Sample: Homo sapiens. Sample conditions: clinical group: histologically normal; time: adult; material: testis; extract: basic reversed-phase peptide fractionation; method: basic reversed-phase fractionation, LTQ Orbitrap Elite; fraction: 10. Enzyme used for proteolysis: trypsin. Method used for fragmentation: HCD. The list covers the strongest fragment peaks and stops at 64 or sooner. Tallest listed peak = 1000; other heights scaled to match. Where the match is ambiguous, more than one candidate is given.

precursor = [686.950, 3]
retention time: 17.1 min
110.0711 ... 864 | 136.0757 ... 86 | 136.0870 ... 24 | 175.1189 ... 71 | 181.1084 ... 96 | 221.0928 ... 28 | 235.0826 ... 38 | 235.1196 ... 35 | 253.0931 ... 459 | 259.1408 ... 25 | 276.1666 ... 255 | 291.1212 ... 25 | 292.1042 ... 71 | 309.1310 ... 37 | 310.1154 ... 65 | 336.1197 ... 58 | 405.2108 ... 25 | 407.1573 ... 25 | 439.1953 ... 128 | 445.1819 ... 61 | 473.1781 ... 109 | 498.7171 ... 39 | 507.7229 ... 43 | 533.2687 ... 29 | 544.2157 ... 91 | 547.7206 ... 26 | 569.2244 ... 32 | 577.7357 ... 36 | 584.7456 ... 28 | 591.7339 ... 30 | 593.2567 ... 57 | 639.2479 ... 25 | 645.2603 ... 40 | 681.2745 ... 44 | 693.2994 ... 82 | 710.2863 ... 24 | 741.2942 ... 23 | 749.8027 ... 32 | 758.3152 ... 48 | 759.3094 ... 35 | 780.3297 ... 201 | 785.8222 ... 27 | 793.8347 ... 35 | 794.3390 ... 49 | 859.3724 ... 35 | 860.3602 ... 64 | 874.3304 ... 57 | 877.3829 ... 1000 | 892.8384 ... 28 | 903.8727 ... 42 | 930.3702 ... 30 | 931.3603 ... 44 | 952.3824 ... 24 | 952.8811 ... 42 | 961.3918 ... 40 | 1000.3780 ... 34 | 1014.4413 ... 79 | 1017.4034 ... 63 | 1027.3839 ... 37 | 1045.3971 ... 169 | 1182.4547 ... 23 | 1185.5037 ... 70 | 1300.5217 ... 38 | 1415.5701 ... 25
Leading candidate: HDGYATNDGNHPSC(+57.02)QETR
Probability correct: 99%
Could also be: n/a
PTMs: carbamidomethylation on C14
Calculated monoisotopic mass: 2057.8246 Da
Order taken from the database: none
Fragment assignments:
110.0711 → Imm-H
136.0757 → Imm-Y
175.1189 → y1+
221.0928 → int GY
235.0826 → b2-H2O+
235.1196 → int HP
253.0931 → b2+
259.1408 → y2-NH3+
276.1666 → y2+
292.1042 → b3-H2O+
309.1310 → int GNH
310.1154 → b3+
336.1197 → int DGY
405.2108 → y3+
407.1573 → int DGYA
439.1953 → y7++
445.1819 → a4+
473.1781 → b4+
498.7171 → y8-H2O++
507.7229 → y8++
533.2687 → y4+
544.2157 → b5+
584.7456 → y10-NH3++
591.7339 → b11++
593.2567 → y10++
645.2603 → b6+
681.2745 → prec-NH3+++
693.2994 → y5+
741.2942 → b7-H2O+
749.8027 → y13-NH3++
758.3152 → y13++
759.3094 → b7+
780.3297 → y6+
793.8347 → y14++
794.3390 → y14++ 13C
859.3724 → y7-H2O+
860.3602 → y7-NH3+
874.3304 → b8+
877.3829 → y7+
903.8727 → y16++
931.3603 → b9+
952.3824 → y17-H2O++
952.8811 → y17-NH3++
961.3918 → y17++
1014.4413 → y8+
1017.4034 → a10+
1027.3839 → b10-H2O+
1045.3971 → b10+
1182.4547 → b11+
1185.5037 → y10+
1300.5217 → y11+